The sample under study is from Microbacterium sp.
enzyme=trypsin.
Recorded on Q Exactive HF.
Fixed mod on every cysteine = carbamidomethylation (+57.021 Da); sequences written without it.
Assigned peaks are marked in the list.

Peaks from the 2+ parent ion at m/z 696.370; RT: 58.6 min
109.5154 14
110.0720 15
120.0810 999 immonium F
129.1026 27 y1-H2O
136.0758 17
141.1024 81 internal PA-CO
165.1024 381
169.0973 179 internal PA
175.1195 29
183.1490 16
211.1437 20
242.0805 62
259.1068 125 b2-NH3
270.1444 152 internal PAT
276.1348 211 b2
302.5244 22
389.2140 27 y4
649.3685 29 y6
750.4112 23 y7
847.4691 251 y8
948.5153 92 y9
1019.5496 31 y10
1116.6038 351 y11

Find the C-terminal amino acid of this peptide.
Lysine (K)

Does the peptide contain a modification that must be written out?
None to report.

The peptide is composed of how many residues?
Number of residues: 13.

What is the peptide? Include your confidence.
1. FQPATPTFLNAGK (99%)

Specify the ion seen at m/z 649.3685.
Identity of m/z 649.3685: y6 - the last 6 residues (FLNAGK), charge 1+.

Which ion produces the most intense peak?
The ion immonium F gives the peak at m/z 120.0810; it corresponds to the immonium ion of phenylalanine.

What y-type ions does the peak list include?
y4, y6, y7, y8, y9, y10 and y11.

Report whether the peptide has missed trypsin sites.
There are none.